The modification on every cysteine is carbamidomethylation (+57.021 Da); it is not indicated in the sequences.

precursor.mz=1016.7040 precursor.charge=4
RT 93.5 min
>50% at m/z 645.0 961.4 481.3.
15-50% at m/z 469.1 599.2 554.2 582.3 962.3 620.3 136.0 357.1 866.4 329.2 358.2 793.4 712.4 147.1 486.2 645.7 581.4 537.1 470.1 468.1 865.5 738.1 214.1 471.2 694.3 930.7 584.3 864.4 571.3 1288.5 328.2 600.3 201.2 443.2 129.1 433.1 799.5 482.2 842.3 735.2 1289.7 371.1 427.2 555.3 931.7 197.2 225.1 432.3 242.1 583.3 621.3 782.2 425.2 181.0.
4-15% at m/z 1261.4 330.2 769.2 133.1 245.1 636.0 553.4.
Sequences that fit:
1. QLEDILSTYCVDNNQGGPAEEGAQGEPTEPEDTEKSR | 90%
Mass error: -0.1 ppm
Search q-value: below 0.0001
Protein: Alpha-taxilin (Txlna, Q6PAM1)
Measured neutral mass: 4062.787 Da
Peaks accounted for: 136.0 imm. Y, 214.1 a2, 242.1 b2, 245.1 y2-NH3, 371.1 b3, 468.1 b4-H2O, 469.1 b4-NH3, 481.3 y8²⁺, 486.2 b4, 581.4 b5-H2O, 582.3 b5-NH3, 583.3 b5-NH3+i, 599.2 b5, 600.3 b5+i, 620.3 y5, 621.3 y5+i, 645.0 y11²⁺, 694.3 b6-H2O, 712.4 b6, 735.2 y6, 799.5 b7, 864.4 y7, 961.4 y8, 962.3 y8+i, 1288.5 y11, 1289.7 y11+i

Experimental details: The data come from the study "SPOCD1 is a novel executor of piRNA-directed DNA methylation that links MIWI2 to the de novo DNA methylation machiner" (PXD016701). In terms of species, the sample is from Mus musculus. Recorded for this sample: material: foetal testis; time: embryonic day 16.5; genotype: Spocd1 HA-tagged (Spocd1HA/+); treatment: benzonase; extract: anti-HA immunoprecipitation. Peptides were generated by digestion with trypsin. Instrument and fragmentation method: Orbitrap Fusion Lumos, HCD. Fragment tolerance: 0.5 m/z.